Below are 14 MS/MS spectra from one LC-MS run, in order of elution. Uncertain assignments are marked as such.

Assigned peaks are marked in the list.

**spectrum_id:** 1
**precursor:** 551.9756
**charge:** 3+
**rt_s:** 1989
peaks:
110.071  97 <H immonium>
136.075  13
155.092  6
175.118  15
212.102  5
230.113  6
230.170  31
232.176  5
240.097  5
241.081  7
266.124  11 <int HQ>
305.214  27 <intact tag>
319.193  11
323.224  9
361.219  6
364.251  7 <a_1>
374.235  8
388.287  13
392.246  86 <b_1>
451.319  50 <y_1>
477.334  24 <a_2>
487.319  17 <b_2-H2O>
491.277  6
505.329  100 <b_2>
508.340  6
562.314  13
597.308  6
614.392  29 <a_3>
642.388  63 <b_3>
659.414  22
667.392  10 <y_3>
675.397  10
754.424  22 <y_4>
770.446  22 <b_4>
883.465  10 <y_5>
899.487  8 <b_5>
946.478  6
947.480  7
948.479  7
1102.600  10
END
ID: (tmtpro)-SIHQESDTK(tmtpro) isolated at M+1 (confidence 99%)
Modified residues: a TMTpro tag on the N-terminus and a TMTpro tag on K9
Taxon: Mus musculus
Precursor neutral mass: 1652.905 Da (M+1 peak)

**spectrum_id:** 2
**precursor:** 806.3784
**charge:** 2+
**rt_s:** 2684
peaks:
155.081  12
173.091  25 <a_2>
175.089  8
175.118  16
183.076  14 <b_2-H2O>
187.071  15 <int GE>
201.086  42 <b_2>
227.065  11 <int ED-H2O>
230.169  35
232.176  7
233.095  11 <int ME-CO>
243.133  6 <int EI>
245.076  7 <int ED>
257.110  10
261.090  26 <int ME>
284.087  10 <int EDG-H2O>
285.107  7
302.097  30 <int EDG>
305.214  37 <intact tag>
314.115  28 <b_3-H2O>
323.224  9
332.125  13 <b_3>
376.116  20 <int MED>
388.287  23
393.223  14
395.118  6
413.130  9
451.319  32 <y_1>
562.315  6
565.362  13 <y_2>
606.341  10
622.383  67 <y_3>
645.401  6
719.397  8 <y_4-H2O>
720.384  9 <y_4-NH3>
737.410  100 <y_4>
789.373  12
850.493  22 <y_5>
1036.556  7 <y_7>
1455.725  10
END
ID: EAMEDGEIDGNK(tmtpro) (confidence 99%)
Modified residues: a TMTpro tag on K12
Taxon: Mus musculus
Precursor neutral mass: 1610.742 Da

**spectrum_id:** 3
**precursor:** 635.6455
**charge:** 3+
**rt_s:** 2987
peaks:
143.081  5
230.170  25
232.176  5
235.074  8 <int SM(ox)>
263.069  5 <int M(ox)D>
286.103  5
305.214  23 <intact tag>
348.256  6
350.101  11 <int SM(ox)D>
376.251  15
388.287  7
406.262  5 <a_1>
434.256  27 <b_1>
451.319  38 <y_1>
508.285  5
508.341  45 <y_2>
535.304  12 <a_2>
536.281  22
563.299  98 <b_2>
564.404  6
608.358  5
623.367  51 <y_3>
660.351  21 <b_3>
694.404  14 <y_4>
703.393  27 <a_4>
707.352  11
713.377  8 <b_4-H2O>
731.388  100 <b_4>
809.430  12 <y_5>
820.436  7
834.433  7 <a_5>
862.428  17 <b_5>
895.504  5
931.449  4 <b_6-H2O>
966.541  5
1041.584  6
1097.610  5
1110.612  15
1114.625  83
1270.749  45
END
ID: (tmtpro)-EEPAMSM(ox)DAN(deam)GK(tmtpro) (confidence 99%)
Modified residues: a TMTpro tag on the N-terminus, oxidation on M7, deamidation on N10 and a TMTpro tag on K12
Taxon: Mus musculus
Precursor neutral mass: 1903.915 Da

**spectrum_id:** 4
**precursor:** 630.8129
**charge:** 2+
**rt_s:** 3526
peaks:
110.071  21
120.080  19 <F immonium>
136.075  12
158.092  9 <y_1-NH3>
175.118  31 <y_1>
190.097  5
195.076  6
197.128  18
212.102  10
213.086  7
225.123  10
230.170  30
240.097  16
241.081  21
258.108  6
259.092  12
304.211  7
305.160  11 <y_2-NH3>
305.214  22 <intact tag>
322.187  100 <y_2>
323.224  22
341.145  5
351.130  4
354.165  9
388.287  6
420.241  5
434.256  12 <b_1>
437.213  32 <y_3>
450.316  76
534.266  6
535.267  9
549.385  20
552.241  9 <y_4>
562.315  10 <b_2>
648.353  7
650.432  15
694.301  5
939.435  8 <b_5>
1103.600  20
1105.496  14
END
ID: (tmtpro)-EQFN(deam)DFR (confidence 99%)
Modified residues: a TMTpro tag on the N-terminus and deamidation on N4
Taxon: Mus musculus
Precursor neutral mass: 1259.611 Da

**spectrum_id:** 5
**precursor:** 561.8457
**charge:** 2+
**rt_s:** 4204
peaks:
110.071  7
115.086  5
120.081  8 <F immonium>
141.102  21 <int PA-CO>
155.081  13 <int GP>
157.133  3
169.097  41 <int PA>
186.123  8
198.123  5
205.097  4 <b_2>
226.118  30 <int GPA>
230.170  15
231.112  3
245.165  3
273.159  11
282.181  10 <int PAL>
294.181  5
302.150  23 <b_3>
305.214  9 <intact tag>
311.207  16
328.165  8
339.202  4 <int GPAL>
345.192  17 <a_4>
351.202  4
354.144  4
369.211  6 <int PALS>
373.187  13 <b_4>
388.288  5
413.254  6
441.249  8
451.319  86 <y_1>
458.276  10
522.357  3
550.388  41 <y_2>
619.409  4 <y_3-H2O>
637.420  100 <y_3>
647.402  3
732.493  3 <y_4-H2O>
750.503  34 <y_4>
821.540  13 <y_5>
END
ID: FGPALSVK(tmtpro) (confidence 99%)
Modified residues: a TMTpro tag on K8
Precursor neutral mass: 1121.677 Da

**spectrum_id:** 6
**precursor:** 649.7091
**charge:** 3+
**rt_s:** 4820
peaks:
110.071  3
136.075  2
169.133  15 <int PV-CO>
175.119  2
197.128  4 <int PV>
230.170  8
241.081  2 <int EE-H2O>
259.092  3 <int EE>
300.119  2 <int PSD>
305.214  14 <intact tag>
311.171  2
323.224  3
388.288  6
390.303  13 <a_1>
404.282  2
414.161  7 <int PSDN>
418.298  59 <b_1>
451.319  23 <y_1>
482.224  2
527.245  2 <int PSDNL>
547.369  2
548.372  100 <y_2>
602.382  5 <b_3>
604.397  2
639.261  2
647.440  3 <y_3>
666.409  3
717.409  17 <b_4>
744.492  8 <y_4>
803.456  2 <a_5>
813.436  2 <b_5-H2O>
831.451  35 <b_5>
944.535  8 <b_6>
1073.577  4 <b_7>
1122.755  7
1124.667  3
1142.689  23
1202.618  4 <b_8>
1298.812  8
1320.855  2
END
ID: (tmtpro)-IPSDNLEEPVPK(tmtpro) isolated at M+1 (confidence 99%)
Modified residues: a TMTpro tag on the N-terminus and a TMTpro tag on K12
Taxon: Mus musculus
Precursor neutral mass: 1946.105 Da (M+1 peak)

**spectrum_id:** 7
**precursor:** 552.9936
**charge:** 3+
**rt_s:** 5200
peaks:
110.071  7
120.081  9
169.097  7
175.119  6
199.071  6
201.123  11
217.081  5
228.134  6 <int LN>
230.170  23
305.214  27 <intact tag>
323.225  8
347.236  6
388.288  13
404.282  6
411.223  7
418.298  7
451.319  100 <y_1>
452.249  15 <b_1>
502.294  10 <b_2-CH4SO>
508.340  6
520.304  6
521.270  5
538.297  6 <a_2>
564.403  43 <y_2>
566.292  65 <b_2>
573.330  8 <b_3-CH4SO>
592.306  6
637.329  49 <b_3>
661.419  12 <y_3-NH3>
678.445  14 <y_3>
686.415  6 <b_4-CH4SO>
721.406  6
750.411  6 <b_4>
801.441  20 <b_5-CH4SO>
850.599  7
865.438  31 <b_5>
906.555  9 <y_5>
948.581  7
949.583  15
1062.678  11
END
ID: (tmtpro)-M(ox)NALDLNLK(tmtpro) isolated at M+1 (confidence 99%)
Modified residues: a TMTpro tag on the N-terminus, oxidation on M1 and a TMTpro tag on K9
Taxon: Mus musculus
Precursor neutral mass: 1655.959 Da (M+1 peak)

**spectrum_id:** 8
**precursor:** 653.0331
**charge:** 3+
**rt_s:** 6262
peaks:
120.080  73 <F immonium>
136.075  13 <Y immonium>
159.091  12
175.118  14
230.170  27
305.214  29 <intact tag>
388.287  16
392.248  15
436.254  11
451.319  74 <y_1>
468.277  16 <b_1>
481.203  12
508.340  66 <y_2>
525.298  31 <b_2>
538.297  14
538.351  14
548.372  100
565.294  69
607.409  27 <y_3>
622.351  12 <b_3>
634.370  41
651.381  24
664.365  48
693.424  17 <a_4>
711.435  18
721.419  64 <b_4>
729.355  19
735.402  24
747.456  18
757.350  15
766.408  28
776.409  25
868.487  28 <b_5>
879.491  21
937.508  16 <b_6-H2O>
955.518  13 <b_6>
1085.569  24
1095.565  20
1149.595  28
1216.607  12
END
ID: (tmtpro)-YGPVFSFTM(ox)VGK(tmtpro) (confidence 90%)
Modified residues: a TMTpro tag on the N-terminus, oxidation on M9 and a TMTpro tag on K12
Taxon: Mus musculus
Precursor neutral mass: 1956.077 Da

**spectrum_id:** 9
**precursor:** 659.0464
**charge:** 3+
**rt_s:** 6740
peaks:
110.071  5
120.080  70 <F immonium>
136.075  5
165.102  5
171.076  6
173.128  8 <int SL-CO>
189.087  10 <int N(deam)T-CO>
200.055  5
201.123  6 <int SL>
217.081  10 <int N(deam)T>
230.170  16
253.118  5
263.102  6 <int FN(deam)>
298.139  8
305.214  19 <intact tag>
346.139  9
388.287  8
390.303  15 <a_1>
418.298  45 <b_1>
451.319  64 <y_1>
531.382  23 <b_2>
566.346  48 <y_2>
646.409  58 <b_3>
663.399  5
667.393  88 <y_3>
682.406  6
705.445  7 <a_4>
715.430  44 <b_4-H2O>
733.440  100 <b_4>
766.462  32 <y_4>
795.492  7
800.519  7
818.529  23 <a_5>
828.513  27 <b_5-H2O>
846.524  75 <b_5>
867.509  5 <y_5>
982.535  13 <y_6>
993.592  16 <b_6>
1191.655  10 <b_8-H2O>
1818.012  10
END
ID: (tmtpro)-IIDSLFN(deam)TVTDK(tmtpro) (confidence 99%)
Modified residues: a TMTpro tag on the N-terminus, deamidation on N7 and a TMTpro tag on K12
Taxon: Mus musculus
Precursor neutral mass: 1974.117 Da

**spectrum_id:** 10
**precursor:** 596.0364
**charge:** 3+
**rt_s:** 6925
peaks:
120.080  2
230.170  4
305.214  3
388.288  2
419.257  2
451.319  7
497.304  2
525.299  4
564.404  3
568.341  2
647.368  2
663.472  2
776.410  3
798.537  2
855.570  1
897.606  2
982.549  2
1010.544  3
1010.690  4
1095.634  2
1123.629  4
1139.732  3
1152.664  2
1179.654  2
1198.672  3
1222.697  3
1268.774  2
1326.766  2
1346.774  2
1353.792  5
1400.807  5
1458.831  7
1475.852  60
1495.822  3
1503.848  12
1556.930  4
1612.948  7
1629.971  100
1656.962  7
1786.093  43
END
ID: no reliable match
Precursor neutral mass: 1785.087 Da

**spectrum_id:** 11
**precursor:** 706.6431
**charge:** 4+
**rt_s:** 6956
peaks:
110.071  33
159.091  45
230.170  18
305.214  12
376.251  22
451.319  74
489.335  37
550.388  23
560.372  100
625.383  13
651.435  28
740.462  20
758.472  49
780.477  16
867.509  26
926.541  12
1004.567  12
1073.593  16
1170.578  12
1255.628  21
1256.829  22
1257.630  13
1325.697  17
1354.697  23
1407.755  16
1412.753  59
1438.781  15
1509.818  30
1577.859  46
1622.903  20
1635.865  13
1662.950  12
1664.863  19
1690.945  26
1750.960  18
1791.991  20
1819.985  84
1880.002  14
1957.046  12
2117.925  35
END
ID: unassigned
Precursor neutral mass: 2822.543 Da

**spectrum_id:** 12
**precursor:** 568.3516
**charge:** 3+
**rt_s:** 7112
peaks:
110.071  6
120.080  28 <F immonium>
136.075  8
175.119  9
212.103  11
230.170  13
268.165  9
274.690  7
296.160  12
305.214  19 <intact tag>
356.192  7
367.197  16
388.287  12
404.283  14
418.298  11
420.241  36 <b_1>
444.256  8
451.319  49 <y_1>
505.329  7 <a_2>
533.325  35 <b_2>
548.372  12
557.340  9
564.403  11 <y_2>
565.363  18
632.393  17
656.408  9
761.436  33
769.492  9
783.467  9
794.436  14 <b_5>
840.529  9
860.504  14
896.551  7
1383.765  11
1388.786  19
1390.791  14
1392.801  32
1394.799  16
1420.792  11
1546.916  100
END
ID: (tmtpro)-DIFGGMVLLK(tmtpro) isolated at M+2 (confidence 98%)
Modified residues: a TMTpro tag on the N-terminus and a TMTpro tag on K10
Taxon: Mus musculus
Precursor neutral mass: 1702.033 Da (M+2 peak)

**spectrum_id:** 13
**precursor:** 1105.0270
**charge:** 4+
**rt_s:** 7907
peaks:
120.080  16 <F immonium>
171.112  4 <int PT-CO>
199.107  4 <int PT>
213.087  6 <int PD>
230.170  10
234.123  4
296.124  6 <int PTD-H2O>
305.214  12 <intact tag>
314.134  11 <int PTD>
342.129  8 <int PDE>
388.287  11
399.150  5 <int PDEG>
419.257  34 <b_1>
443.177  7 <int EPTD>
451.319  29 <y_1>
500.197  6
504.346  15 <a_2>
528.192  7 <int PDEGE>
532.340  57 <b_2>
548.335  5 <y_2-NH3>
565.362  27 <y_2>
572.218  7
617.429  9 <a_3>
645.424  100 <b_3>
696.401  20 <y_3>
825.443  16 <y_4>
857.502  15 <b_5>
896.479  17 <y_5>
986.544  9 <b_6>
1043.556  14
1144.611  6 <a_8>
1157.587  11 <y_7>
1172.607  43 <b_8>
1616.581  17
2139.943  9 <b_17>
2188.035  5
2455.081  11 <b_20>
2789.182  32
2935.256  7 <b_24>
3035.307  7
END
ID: (tmtpro)-NILPDEGEPTDEETTGDISDSMDFVLLNFAEMNK(tmtpro) and a sodium ion in place of a proton (+21.982 Da), position not fixed by the fragments (confidence 40%)
Precursor neutral mass: 4416.079 Da

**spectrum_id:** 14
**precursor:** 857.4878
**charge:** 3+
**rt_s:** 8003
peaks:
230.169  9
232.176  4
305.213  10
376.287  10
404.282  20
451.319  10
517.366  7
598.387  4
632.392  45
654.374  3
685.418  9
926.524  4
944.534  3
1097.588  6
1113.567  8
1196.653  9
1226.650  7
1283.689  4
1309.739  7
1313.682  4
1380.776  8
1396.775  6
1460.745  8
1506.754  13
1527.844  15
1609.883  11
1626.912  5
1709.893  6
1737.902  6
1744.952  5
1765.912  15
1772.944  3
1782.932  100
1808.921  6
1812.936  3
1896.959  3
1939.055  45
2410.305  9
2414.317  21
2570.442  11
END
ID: not identified
Precursor neutral mass: 2569.442 Da

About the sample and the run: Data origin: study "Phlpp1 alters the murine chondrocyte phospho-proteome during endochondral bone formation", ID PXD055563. This one is from Mus musculus. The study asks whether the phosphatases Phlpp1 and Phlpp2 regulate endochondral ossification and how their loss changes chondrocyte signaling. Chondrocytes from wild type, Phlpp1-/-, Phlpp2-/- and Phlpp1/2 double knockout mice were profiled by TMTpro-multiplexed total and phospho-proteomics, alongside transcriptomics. Sample details: material: chondrocytes; extract: total protein (unenriched); fraction: 10. Protein digestion was performed with trypsin. The mass spectrometer was Orbitrap Fusion Lumos.